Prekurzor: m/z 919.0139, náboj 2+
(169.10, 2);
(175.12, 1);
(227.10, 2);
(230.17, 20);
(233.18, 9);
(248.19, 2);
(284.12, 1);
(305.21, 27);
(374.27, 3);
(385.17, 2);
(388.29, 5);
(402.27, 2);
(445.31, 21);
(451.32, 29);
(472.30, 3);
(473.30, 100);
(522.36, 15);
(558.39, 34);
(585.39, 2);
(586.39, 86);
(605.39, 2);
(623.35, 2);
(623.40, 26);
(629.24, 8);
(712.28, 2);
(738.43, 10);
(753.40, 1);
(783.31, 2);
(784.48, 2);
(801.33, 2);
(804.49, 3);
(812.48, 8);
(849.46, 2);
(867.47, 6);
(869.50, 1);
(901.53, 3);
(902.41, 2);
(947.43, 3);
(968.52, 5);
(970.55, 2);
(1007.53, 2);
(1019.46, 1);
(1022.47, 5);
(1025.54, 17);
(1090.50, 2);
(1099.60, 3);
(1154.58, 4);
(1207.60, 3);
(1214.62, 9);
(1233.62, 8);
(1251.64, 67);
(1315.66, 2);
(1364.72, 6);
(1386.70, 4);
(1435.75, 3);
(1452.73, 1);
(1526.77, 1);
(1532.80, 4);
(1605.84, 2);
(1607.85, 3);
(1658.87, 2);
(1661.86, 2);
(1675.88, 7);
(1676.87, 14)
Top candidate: (tmtpro)-PALPEGTEDTAK(tmtpro) - very high, 99%
PTMs: a TMTpro tag on the N-terminus and a TMTpro tag on K12 | Bond coverage: 11 of 11 | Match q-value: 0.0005 | Taxon: Mus musculus | Precursor neutral mass: 1836.013 Da | Residues the ladder does not order: none
Fragment ions: 227.10 (internal PE) | 284.12 (internal PEG) | 305.21 (whole tag) | 374.27 (a1) | 385.17 (internal PEGT) | 402.27 (b1) | 445.31 (a2) | 451.32 (y1) | 473.30 (b2) | 522.36 (y2) | 558.39 (a3) | 586.39 (b3) | 605.39 (y3-H2O) | 623.40 (y3) | 629.24 (internal PEGTED) | 738.43 (y4) | 784.48 (a5) | 812.48 (b5) | 849.46 (y5-H2O) | 867.47 (y5) | 869.50 (b6) | 968.52 (y6) | 970.55 (b7) | 1007.53 (y7-H2O) | 1025.54 (y7) | 1099.60 (b8) | 1154.58 (y8) | 1214.62 (b9) | 1233.62 (y9-H2O) | 1251.64 (y9) | 1315.66 (b10) | 1364.72 (y10) | 1386.70 (b11) | 1435.75 (y11)

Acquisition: The origin of the sample is Mus musculus. Conditions of this sample: strain: C57BL/6J; genotype: wild type; mixed in run: ages 6, 15, 24 and 30 months. The protease used was trypsin. Recorded on Orbitrap Fusion Lumos.